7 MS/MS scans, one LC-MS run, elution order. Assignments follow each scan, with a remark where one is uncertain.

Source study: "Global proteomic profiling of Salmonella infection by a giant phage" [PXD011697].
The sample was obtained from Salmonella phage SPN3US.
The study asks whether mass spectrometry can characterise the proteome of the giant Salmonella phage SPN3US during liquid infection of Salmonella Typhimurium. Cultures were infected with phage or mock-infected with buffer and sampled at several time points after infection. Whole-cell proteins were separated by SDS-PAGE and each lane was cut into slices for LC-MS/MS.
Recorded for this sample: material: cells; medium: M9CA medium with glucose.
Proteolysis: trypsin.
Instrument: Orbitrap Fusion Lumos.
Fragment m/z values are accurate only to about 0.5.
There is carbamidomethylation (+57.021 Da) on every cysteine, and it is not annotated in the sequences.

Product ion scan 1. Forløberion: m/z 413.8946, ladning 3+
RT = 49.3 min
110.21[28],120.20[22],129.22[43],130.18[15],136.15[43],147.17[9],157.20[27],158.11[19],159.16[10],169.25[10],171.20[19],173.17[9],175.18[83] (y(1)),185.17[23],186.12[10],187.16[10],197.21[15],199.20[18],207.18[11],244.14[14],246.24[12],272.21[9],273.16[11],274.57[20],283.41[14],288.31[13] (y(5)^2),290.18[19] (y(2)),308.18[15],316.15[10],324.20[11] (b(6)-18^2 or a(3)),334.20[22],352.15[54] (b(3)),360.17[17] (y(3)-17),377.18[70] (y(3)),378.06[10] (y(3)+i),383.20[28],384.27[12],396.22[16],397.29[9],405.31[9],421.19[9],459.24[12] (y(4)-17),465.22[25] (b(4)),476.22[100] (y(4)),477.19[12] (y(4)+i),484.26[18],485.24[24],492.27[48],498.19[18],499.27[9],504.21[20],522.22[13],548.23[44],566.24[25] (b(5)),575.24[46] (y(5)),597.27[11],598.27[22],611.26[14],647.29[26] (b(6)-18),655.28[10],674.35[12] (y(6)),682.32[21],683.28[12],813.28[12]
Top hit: (+26)-TSHITVVVSDR, probability 0.85; other, probability 0.15

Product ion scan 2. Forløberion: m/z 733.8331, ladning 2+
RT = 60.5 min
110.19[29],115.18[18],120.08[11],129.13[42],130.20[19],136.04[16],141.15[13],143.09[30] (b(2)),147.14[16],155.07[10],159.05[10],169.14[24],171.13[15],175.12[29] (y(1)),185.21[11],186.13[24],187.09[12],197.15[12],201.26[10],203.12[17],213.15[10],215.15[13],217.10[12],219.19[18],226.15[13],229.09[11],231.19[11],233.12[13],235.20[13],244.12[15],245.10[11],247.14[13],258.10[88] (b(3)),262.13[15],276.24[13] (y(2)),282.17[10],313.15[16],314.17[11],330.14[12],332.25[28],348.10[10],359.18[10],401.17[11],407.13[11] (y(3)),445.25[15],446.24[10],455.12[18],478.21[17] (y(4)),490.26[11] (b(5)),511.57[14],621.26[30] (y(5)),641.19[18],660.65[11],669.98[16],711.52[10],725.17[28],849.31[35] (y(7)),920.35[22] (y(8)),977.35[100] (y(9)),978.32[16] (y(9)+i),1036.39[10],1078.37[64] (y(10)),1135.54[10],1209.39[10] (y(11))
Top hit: AADMTGADIE(me)AMTR, probability 0.90

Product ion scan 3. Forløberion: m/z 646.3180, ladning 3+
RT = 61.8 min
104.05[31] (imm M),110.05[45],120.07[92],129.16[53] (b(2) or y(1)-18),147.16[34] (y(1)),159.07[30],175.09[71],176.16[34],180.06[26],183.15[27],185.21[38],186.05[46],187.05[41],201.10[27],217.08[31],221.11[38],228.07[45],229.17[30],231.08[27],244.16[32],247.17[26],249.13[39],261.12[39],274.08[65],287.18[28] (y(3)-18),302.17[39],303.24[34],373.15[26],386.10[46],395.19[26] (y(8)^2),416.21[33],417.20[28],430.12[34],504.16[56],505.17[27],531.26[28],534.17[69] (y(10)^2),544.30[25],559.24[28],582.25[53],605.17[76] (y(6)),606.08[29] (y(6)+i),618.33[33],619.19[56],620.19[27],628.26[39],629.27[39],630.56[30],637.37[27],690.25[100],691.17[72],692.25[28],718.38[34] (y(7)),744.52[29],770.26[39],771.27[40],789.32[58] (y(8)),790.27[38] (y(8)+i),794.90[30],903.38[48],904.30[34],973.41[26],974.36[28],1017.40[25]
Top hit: GALSPAIEMYDALNDAASK, probability 0.45; KLMDDTIAQAQTSGEAEK as its M+1 isotope, probability 0.15; other, probability 0.40
The fragments do not clearly separate these candidates.

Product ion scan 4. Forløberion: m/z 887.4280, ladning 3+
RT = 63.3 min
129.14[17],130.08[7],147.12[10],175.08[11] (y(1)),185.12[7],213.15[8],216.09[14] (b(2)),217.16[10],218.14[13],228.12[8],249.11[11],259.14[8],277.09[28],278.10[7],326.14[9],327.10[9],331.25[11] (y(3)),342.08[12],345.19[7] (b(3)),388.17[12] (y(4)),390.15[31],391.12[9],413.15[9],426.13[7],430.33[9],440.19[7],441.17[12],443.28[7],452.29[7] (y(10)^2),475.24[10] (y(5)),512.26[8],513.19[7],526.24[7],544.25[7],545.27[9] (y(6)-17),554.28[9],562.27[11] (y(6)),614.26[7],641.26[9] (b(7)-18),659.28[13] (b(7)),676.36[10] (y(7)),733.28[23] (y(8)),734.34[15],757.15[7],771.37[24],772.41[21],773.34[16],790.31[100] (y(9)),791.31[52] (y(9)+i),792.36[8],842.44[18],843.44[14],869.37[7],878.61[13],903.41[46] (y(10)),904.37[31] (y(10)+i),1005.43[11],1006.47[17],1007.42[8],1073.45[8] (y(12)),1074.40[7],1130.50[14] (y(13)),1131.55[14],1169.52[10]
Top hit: SQQ(deam)SGGLGGSGGLGGGSNAGGLLGGNSSGGVR, probability 0.40; SQ(deam)QSGGLGGSGGLGGGSNAGGLLGGNSSGGVR, probability 0.25; SQQSGGLGGSGGLGGGSNAGGLLGGNSSGGVR as its M+1 isotope, probability 0.20; SQQSGGLGGSGGLGGGSN(deam)AGGLLGGNSSGGVR, probability 0.05

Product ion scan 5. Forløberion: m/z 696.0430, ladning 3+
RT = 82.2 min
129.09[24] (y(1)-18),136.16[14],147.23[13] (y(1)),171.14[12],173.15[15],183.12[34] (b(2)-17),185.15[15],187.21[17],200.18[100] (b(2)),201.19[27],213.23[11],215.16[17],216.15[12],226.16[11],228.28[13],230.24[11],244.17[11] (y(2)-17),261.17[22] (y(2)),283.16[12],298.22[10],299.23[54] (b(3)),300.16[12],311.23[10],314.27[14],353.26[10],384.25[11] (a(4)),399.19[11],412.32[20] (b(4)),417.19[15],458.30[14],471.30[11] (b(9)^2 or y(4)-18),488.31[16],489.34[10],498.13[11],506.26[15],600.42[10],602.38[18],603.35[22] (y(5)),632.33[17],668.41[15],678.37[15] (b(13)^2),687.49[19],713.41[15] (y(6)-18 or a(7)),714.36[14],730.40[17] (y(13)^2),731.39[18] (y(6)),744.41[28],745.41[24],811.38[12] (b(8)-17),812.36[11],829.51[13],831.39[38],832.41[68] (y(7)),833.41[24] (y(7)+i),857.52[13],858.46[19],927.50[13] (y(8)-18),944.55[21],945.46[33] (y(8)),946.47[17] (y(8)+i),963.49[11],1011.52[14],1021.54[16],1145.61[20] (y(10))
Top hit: AQVINTNSLSLLTQNN(deam)LNK, probability 0.75; AQVINTNSLSLLTQN(deam)NLNK, probability 0.15; AQVINTNSLSLLTQNNLN(deam)K, probability 0.05
The site of the modification is ambiguous.

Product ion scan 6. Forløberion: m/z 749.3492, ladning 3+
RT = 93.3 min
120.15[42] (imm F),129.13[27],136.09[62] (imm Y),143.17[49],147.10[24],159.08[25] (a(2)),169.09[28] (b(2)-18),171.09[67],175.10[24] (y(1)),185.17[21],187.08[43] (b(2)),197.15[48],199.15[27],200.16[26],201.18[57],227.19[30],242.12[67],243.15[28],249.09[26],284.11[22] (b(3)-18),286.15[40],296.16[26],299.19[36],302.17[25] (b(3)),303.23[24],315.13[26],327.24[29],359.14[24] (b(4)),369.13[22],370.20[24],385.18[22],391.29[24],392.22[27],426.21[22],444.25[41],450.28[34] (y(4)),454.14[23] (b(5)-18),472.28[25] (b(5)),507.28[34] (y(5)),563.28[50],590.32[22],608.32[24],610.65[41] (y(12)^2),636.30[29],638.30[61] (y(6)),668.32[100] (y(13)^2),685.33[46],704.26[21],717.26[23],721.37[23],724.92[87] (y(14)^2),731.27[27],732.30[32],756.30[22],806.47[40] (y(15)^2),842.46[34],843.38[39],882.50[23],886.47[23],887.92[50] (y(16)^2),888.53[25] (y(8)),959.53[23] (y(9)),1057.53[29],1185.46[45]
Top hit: GEDGLYYLN(deam)GGFAHIMGFAGR, probability 0.90

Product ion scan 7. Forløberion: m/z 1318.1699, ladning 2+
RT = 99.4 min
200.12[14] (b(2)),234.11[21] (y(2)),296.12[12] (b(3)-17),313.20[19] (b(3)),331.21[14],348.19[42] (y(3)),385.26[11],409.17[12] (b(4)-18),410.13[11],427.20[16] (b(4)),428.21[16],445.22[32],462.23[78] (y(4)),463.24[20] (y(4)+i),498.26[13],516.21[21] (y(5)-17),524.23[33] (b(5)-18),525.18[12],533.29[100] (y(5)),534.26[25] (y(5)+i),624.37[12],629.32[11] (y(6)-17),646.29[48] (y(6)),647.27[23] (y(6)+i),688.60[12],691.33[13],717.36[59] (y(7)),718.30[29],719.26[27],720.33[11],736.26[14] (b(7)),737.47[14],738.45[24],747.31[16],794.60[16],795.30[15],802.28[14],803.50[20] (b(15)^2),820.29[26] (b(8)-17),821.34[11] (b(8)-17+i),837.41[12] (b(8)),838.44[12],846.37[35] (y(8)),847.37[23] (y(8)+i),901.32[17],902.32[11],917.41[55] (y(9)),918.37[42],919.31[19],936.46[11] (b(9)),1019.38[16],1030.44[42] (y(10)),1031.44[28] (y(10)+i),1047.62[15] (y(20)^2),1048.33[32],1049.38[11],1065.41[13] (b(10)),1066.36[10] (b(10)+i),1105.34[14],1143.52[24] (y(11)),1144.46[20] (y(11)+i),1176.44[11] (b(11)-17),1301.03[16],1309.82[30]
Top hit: QALNN(deam)GHTVEQAEVLLAEALANNSK, probability 0.98